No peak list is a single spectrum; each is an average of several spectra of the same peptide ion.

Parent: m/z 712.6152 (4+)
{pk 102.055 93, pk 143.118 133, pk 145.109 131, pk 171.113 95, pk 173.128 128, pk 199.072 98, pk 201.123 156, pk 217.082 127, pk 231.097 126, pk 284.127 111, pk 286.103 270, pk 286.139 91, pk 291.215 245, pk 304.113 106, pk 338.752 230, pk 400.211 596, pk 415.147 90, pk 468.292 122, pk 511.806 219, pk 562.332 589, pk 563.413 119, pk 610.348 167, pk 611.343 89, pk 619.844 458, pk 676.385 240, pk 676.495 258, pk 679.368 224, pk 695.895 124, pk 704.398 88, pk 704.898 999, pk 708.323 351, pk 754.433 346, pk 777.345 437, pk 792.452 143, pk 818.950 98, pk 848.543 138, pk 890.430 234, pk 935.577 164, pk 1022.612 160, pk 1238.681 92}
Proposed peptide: (itraq4)-S(ph)WPISISDTEVGLDTSSGDLK(itraq4)K(itraq4) - 99%
Theoretical neutral mass: 2846.4316 Da; Cleavages seen: 13 of 21; Protein's organism: Mus musculus; Order not shown by the fragments: S1-I4, S5-T9, G18-D19
Fragment assignments:
- 704.898: y11++
- 400.211: b2-H3PO4
- 562.332: y8++
- 619.844: y9++
- 777.345: b5-H2O
- 708.323: b4
- 754.433: y12++
- 286.103: int. SDT-H2O
- 676.495: y3
- 291.215: y1
- 676.385: y10++
- 890.430: b6-H2O
- 338.752: y3++
- 511.806: y7++
- 610.348: b4-H3PO4
- 935.577: y6
- 1022.612: y7
- 201.123: int. IS
- 848.543: y5
- 143.118: int. GL-CO
- 145.109: tag ion
- 173.128: int. IS-CO
- 217.082: int. DT
- 231.097: int. TE
- 695.895: y11-H2O++
- 468.292: y6++
- 563.413: y2
- 304.113: int. SDT
- 199.072: int. DT-H2O
- 818.950: y13++
- 171.113: int. GL
- 102.055: imm E
- 1238.681: y9
- 286.139: int. EVG
- 611.343: b4-H3PO4 iso1

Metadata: Species of origin: Mus musculus. Fragmentation method: HCD.